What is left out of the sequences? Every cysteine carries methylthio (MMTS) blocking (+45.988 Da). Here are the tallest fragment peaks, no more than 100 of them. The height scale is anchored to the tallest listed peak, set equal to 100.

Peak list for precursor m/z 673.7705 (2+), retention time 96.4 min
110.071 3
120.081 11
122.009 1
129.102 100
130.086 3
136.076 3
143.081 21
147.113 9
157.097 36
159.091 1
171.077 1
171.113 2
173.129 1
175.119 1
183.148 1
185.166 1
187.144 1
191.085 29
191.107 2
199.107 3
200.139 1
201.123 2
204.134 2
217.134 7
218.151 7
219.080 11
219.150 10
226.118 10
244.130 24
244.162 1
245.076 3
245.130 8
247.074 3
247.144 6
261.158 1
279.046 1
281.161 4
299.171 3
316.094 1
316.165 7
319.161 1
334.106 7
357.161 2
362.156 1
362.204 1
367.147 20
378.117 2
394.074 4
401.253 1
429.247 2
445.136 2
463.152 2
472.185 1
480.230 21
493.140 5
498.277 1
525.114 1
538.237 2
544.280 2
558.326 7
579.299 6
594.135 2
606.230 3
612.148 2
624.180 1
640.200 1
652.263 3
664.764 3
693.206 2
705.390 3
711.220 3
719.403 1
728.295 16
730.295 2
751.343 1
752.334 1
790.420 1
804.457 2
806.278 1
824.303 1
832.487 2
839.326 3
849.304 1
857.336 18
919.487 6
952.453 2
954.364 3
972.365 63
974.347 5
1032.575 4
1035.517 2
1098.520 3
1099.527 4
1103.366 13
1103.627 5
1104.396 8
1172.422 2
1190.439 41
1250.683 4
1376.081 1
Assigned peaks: 129.10 (a2), 130.09 (y1-NH3), 147.11 (y1), 157.10 (b2), 191.09 (SM-CO internal), 200.14 (y2-H2O), 201.12 (y2-NH3), 218.15 (y2), 219.08 (SM internal), 226.12 (b3-H2O), 244.13 (b3), 245.08 (DE internal), 247.07 (MD internal), 279.05 (EC internal), 316.09 (SMD-H2O internal), 334.11 (SMD internal), 357.16 (b4-H2O), 362.16 (CVL internal), 367.15 (y3), 378.12 (ECV internal), 394.07 (DEC internal), 463.15 (SMDE internal), 472.19 (b5-H2O), 480.23 (y4), 493.14 (DECV internal), 525.11 (MDEC internal), 579.30 (y5), 664.76 (precursor-H2O++), 728.30 (y6), 839.33 (y7-H2O), 857.34 (y7), 954.36 (y8-H2O), 972.37 (y8), 1172.42 (y10-H2O), 1190.44 (y10)
First choice: GVSMDECVLCAK [near certain]
Mods: only the fixed ones
Precursor error: +4.1 ppm
Matched intensity: 68%
Bond coverage: 10 of 11
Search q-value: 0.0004
Protein match: Formimidoyltransferase-cyclodeaminase (Ftcd, O88618)
Precursor neutral mass: 1345.526 Da
Stretches of unproven order: G1-V2

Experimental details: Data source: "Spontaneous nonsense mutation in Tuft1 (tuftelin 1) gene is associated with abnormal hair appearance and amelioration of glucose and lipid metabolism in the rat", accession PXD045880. The material is from Rattus norvegicus. Liver powder solubilised in 1% SDS, reduced with TCEP, alkylated with MMTS, SP4 cleanup, Lys-C/trypsin digestion, C18 desalting; 50 cm C18 nanoLC, 120 min gradient, Orbitrap Exploris 480 DDA with FAIMS (-40/-60 V). Recorded for this sample: strain: BXH6 recombinant inbred; material: liver; genotype: Tuft1 nonsense mutant. Digestion enzyme: trypsin. These are HCD spectra acquired on Orbitrap Exploris 480.